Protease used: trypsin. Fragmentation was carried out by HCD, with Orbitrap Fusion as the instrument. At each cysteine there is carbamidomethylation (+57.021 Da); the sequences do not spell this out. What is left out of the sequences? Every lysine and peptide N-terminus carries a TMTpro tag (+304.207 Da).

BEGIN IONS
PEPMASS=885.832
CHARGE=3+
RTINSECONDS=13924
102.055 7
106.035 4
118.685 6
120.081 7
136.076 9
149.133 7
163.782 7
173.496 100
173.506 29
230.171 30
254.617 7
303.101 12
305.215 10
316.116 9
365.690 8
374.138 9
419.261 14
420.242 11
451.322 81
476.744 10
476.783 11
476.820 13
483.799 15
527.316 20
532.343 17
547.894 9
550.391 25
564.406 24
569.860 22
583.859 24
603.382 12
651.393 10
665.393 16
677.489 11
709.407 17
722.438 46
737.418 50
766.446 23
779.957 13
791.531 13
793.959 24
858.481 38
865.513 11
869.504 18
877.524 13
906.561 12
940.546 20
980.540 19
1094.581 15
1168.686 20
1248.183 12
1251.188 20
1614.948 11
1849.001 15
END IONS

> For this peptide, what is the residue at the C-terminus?
K, lysine.

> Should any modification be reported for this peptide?
The answer is no.

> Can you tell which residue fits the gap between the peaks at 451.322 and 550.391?
The interval measures 99.069 and matches valine (V), residue mass 99.068.

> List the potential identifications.
DKNSIYSGLEAFGDVK
Estimated confidence: firm, 99%

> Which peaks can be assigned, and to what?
{"y1": 451.322, "y2": 550.391, "y4": 722.438, "y5": 869.504, "y6": 940.546, "b1": 420.242, "b3(2+)": 483.799, "b4(2+)": 527.316, "b5(2+)": 583.859, "b6(2+)": 665.393, "b8(2+)": 737.418, "b9(2+)": 793.959, "b10(2+)": 858.481, "b15-17(2+)": 1094.581, "Imm-E": 102.055, "Imm-F": 120.081, "Imm-Y": 136.076, "whole tag": 305.215}

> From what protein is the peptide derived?
Hydroxymethylglutaryl-CoA synthase, cytoplasmic (Hmgcs1, Q8JZK9), residues 290 to 305.

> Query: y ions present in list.
y1, y2, y4, y5 and y6.

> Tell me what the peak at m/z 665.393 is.
The identity of the m/z 665.393 peak is b6(2+): the first 6 residues (DKNSIY), charge 2+.